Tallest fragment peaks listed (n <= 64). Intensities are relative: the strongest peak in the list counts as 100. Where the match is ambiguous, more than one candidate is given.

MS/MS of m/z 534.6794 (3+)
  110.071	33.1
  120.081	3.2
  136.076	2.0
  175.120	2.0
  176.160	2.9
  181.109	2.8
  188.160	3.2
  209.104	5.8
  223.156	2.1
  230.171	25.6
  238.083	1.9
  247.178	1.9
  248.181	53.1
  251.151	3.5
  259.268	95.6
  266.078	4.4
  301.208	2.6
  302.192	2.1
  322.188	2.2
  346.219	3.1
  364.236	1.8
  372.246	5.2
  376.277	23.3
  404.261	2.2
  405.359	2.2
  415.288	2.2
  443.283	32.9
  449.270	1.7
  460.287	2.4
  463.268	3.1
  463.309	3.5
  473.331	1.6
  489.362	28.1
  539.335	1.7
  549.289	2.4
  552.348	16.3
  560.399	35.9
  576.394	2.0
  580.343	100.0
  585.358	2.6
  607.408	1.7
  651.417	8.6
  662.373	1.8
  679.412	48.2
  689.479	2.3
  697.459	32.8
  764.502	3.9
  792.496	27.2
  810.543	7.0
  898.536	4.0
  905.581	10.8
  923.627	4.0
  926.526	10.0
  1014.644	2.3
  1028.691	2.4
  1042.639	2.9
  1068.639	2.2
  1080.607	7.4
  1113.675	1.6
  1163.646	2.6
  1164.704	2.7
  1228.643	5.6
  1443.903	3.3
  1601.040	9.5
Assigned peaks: 376.277 y1, 489.362 y2, 560.399 y3, 697.459 y4, 810.543 y5, 923.627 y6, 651.417 y10(2+), 301.208 b1, 372.246 b2, 443.283 b3, 580.343 b4, 679.412 b5, 792.496 b6, 905.581 b7, 1042.639 b8, 1113.675 b9, 415.288 a3, 552.348 a4, 764.502 a6, 1014.644 a8, 181.109 int(AH-CO), 209.104 int(AH), 223.156 int(LH-CO), 251.151 int(LH), 322.188 int(LHA), 364.236 int(LLH), 110.071 immonium H, 230.171 intact tag
Interpretation: (tmt)-AAAHVLLHALK(tmt), high
Modifications: a TMT 6/10/11-plex tag on the N-terminus and a TMT 6/10/11-plex tag on K11; Share of listed intensity explained: 65%; Protein match: Formimidoylglutamase (hutG, P42068); Residues: 301-311; Stretches of unproven order: none

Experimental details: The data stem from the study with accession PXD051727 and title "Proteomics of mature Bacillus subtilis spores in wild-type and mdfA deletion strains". Sample species: Bacillus subtilis PY79. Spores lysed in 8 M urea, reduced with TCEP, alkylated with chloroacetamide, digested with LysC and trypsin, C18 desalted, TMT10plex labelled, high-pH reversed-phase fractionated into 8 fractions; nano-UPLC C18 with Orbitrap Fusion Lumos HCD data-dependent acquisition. The sample: strain: PY79; material: mature spores; extract: high pH reversed-phase peptide fraction; fraction: 8. Protease used: trypsin.